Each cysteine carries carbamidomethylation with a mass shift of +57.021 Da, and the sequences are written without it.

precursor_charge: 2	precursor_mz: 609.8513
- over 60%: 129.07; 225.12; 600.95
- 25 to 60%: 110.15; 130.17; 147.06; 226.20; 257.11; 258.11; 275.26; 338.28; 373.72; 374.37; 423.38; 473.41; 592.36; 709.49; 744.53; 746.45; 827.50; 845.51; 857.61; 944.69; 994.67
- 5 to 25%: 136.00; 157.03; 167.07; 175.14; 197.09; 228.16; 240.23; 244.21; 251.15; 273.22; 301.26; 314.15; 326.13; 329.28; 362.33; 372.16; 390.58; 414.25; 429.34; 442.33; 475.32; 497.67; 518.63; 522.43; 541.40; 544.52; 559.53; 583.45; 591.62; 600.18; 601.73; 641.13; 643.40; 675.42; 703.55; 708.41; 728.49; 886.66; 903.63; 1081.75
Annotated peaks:
m/z 147.06: y(1)+
m/z 275.26: y(2)+
m/z 374.37: y(3)+
m/z 473.41: y(4)+
m/z 544.52: y(5)+
m/z 643.40: y(6)+
m/z 744.53: y(7)+
m/z 857.61: y(8)+
m/z 429.34: y(8)++
m/z 994.67: y(9)+
m/z 1081.75: y(10)+
m/z 541.40: y(10)++
m/z 225.12: b(2)+
m/z 362.33: b(3)+
m/z 475.32: b(4)+
m/z 675.42: b(6)+
m/z 338.28: b(6)++
m/z 746.45: b(7)+
m/z 373.72: b(7)++
m/z 845.51: b(8)+
m/z 423.38: b(8)++
m/z 944.69: b(9)+
m/z 129.07: y(1)-H2O+
m/z 728.49: b(7)-H2O+
m/z 827.50: b(8)-H2O+
m/z 197.09: a(2)+
m/z 600.95: precursor-H2O++
Call: HSHLTVAVVQK
Reliability: near certain
Mods: none; Formula: C54H91N17O15; Calculated mass: 1217.6881 Da; Intensity explained: 56%; Backbone bonds with an ion: 10 of 10; Stretches of unproven order: none

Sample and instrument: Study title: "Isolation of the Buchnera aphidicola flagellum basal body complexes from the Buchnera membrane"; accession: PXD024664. Sample species: Buchnera aphidicola str. APS (Acyrthosiphon pisum). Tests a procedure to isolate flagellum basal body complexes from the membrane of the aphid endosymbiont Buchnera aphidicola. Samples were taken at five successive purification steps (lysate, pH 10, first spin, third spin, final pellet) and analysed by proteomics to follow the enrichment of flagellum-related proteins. Protease used: trypsin. Mass spectrometer used: Orbitrap Fusion. Low-resolution MS/MS; allow 0.5 m/z on fragment masses.